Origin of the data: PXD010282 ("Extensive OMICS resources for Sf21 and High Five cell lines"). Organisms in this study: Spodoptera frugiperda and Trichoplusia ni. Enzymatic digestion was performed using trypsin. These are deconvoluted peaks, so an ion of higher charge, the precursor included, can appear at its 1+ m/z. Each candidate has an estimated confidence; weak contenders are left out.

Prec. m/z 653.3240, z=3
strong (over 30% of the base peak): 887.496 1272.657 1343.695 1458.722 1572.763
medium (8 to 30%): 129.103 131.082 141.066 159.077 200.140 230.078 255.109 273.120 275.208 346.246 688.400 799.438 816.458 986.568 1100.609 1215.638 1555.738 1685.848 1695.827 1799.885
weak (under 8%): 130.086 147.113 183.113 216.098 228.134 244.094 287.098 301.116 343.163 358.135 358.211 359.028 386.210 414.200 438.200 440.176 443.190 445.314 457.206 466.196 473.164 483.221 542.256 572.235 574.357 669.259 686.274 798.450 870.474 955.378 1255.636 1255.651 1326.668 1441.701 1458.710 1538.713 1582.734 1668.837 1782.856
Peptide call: GTNLNDAGDNVAQNEVAKK
Probability: 99%
Competing matches: -
Formula: C79H132N26O32
Mass error: +0.0 ppm
Share of listed intensity explained: 91%
Bond coverage: 17 of 18
Organism: Trichoplusia ni
Residues the ladder does not order: G1-T2
Marked peaks:
* 129.103 = y(1)-H2O
* 130.086 = y(1)-NH3
* 131.082 = a(2)
* 141.066 = b(2)-H2O
* 147.113 = y(1)
* 159.077 = b(2)
* 200.140 = int(AK)
* 216.098 = int(TN)
* 228.134 = int(NL)
* 230.078 = int(ND)
* 244.094 = int(NE)
* 255.109 = b(3)-H2O
* 273.120 = b(3)
* 275.208 = y(2)
* 287.098 = int(GDN)
* 301.116 = int(NDA)
* 343.163 = int(LND)
* 346.246 = y(3)
* 358.135 = int(NDAG)
* 414.200 = int(LNDA)
* 443.190 = int(AQNE)
* 445.314 = y(4)
* 457.206 = int(NLND)
* 483.221 = b(5)-NH3
* 574.357 = y(5)
* 688.400 = y(6)
* 798.450 = y(7)-H2O
* 799.438 = y(7)-NH3
* 816.458 = y(7)
* 870.474 = y(8)-NH3
* 887.496 = y(8)
* 955.378 = b(10)-NH3
* 986.568 = y(9)
* 1100.609 = y(10)
* 1215.638 = y(11)
* 1255.636 = y(12)-NH3
* 1272.657 = y(12)
* 1326.668 = y(13)-NH3
* 1343.695 = y(13)
* 1441.701 = y(14)-NH3
* 1458.722 = y(14)
* 1555.738 = y(15)-NH3
* 1572.763 = y(15)
* 1668.837 = y(16)-NH3
* 1685.848 = y(16)
* 1782.856 = y(17)-NH3
* 1799.885 = y(17)